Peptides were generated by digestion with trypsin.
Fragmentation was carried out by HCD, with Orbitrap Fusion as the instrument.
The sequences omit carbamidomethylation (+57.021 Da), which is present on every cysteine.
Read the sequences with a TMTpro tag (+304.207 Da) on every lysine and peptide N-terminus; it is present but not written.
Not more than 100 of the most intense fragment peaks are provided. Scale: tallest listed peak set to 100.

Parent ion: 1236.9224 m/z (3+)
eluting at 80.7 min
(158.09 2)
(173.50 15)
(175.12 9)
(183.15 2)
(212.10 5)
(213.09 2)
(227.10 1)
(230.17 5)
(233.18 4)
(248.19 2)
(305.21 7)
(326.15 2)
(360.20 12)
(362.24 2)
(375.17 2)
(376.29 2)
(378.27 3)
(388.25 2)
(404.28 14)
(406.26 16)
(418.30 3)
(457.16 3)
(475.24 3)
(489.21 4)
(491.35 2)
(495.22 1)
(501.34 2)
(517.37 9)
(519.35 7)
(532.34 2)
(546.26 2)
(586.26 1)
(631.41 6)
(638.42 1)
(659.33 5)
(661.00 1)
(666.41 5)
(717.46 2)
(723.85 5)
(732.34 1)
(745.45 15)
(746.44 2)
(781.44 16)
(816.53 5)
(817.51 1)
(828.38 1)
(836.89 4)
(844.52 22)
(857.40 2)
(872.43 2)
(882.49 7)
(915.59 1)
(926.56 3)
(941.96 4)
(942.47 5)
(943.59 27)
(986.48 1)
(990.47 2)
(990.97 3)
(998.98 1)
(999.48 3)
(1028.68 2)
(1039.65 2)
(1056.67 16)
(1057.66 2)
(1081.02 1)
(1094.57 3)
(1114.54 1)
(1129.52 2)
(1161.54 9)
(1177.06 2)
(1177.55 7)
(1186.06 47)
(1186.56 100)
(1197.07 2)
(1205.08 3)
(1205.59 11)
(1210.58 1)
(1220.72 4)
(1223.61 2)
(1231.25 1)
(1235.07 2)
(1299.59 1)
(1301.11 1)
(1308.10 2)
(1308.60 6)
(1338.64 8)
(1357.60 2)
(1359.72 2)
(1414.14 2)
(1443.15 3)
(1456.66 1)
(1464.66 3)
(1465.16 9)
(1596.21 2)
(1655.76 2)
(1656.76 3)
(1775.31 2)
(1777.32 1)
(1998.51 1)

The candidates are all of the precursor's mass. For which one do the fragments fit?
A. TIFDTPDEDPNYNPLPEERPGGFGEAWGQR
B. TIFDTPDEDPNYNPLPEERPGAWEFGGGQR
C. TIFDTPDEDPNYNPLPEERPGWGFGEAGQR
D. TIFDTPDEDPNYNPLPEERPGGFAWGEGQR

TIFDTPDEDPNYNPLPEERPGGFAWGEGQR, listed as D. In terms of matched b and y ions, the counts are 20 for A, 20 for B, 20 for C and 22 for D.

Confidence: confident, 99%
What each peak is:
y1 175.12
y3 360.20
y5 546.26
y6 732.34
y11 1161.54
y12++ 659.33
y13++ 723.85
y15++ 836.89
y17++ 941.96
y18++ 998.98
y21++ 1186.06
y23++ 1308.10
y25++ 1414.14
y26++ 1464.66
b1 406.26
b2 519.35
b3 666.41
b4 781.44
b5 882.49
b7 1094.57
b8 1223.61
b9 1338.64
y1-NH3 158.09
y15-NH3 1655.76
y15-NH3++ 828.38
y18-NH3++ 990.47
y21-H2O++ 1177.06
y21-NH3++ 1177.55
y22-NH3++ 1235.07
y23-NH3++ 1299.59
b2-H2O 501.34
a1 378.27
a2 491.35
a3 638.42
precursor-NH3+++ 1231.25
internal-PGG 212.10
internal-PNY 375.17
internal-PDED 457.16
internal-PNYN 489.21
internal-PNYNP 586.26
tag ion 305.21
y17++ iso1 942.47
y18-NH3++ iso1 990.97
y18++ iso1 999.48
y21++ iso1 1186.56
y26++ iso1 1465.16
y15-NH3 iso1 1656.76